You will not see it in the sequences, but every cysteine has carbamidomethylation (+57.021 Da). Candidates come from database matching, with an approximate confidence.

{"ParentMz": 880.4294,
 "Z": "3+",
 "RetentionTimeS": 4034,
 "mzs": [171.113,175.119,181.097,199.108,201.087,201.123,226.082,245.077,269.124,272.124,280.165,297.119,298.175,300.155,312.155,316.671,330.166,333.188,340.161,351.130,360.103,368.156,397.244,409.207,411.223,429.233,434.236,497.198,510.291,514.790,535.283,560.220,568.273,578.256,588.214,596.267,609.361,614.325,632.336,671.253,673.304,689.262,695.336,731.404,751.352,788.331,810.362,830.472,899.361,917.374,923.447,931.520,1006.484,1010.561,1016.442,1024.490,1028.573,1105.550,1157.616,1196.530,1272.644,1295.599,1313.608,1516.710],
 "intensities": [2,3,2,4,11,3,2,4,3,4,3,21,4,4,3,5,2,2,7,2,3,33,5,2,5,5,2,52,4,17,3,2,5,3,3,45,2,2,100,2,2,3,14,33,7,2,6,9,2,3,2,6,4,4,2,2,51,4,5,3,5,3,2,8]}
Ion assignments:
mz,ion
175.119,y1 +R
333.188,y3 +SA
434.236,y4 +T
535.283,y5 +T
632.336,y6 +P
316.671,y6^2
731.404,y7 +V
830.472,y8 +V
931.520,y9 +T
1028.573,y10 +P
514.790,y10^2
1157.616,y11 +E
1272.644,y12 +D
1516.710,y14 +DE
226.082,b2 +[-17.0265]-QN
297.119,b3 +A
368.156,b4 +A
497.198,b5 +E
596.267,b6 +V
695.336,b7 +V
810.362,b8 +D
923.447,b9 +L
1024.490,b10 +T
614.325,y6-H2O
1010.561,y10-H2O
351.130,b4-NH3
578.256,b6-H2O
1006.484,b10-H2O
1105.550,b11-H2O
269.124,a3
340.161,a4
568.273,a6
171.113,int. PT-CO
181.097,int. PT-H2O
199.108,int. PT
201.087,int. AE
201.123,int. TV
245.077,int. DE
272.124,int. AAE
280.165,int. PTV-H2O
298.175,int. PTV
300.155,int. AEV
312.155,int. DLT-H2O
330.166,int. DLT
360.103,int. DED
397.244,int. PTVV
429.233,int. VDLT
Rank 1: [-17.0265]-QNAAEVVDLTVDEDEPTVVPTTSAR 99%
Elemental formula: C111H179N29O45; Precursor mass error: +2.0 ppm; Explained intensity: 91%; Bond coverage: 21 of 24; Source protein: E3 ubiquitin-protein ligase Arkadia (RNF111, Q6ZNA4); Location: 377-401; Residues whose order the peaks leave open: Q1-N2, D12-E13, S23-A24

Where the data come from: The sample comes from Homo sapiens. Sample details: strain: U2OS; material: cells; extract: SUMO-modified peptides enriched; method: Q Exactive HF, fractionated; fraction: fraction 2. The protease here was trypsin. Which fragmentation method? HCD.